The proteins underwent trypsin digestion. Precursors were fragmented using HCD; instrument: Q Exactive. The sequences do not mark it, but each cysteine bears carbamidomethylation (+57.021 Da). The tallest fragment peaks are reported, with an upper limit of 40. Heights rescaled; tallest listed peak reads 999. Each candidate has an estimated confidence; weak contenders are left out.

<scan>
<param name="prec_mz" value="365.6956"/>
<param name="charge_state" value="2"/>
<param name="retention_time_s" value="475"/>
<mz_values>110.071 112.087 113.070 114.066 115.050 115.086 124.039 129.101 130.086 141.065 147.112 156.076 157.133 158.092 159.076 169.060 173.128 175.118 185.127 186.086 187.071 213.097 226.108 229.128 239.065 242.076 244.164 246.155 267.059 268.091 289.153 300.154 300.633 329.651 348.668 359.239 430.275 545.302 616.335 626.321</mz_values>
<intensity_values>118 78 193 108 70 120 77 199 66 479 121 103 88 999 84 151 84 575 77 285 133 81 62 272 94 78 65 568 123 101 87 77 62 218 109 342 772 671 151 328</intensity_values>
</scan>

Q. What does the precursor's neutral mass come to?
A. Mass (neutral) 729.377 Da, computed as (m/z − 1.00728) × 2.

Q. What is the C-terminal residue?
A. Arginine, i.e. R.

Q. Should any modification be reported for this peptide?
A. No modifications to list.

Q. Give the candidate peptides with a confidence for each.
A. NADAIAR (prob. 99%)

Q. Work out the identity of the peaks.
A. 112.087 (immonium R-NH3); 157.133 (int AI-CO); 158.092 (a2); 159.076 (int AD-CO); 169.060 (b2-NH3); 175.118 (y1); 185.127 (int AI); 186.086 (b2); 187.071 (int AD); 229.128 (y2-NH3); 246.155 (y2); 300.154 (int DAI); 359.239 (y3); 430.275 (y4); 545.302 (y5); 616.335 (y6)

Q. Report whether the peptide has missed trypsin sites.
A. The peptide contains none.

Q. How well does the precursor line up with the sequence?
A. Against the calculated m/z of 365.6958, the error is -0.4 ppm.

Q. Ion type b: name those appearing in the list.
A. b2.